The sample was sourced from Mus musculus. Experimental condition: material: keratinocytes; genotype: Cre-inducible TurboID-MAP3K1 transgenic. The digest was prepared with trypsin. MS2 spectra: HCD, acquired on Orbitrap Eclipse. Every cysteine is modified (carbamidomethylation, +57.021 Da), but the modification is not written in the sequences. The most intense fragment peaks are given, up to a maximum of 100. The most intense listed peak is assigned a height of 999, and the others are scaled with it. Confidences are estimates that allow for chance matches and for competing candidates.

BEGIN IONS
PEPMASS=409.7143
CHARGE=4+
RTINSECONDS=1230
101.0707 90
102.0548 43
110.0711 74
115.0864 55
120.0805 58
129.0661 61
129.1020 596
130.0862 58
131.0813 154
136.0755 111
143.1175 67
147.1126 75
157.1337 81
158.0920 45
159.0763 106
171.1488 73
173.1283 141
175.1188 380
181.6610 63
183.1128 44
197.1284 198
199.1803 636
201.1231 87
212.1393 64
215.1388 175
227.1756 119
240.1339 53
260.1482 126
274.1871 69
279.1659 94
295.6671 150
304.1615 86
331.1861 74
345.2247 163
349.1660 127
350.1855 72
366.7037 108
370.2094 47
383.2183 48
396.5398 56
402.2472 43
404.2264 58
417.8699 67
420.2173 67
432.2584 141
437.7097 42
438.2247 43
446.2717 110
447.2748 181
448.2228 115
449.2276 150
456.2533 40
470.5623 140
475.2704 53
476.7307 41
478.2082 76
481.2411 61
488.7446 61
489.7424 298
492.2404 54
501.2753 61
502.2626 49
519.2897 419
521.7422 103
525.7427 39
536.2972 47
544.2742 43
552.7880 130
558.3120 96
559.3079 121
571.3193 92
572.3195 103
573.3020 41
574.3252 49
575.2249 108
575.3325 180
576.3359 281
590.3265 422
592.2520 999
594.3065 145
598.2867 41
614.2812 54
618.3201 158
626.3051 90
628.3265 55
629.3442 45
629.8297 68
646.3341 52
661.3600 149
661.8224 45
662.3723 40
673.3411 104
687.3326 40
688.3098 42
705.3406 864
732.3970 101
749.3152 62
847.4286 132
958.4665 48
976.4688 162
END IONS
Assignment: LLSAM(+15.99)KEDAAASKER 99%
Chemical formula: C67H118N20O25S; Mass error: -1.0 ppm; Matched intensity: 42%; Backbone bonds with an ion: 13 of 14; Organism: Mus musculus; Observed mass: 1634.828 Da; Stretches of unproven order: none
Ions assigned: 102.05 imm(E), 158.09 y1-17, 175.12 y1, 199.18 a2, 227.18 b2, 260.15 y4^2+, 295.67 y5^2+, 304.16 y2, 331.19 y6^2+, 366.70 y7^2+, 417.87 y11^3+, 432.26 y3, 470.56 y13^3+, 488.74 y9^2+, 501.28 y4-18, 502.26 y4-17, 519.29 y4, 544.27 y10-17^2+, 552.79 y10^2+, 572.32 y5-18, 573.30 y5-17, 590.33 y5, 594.31 y11-64^2+, 626.31 y11^2+, 661.36 y6, 661.82 y12^2+, 673.34 y13-64^2+, 705.34 y13^2+, 732.40 y7, 847.43 y8, 958.47 b9-17, 976.47 y9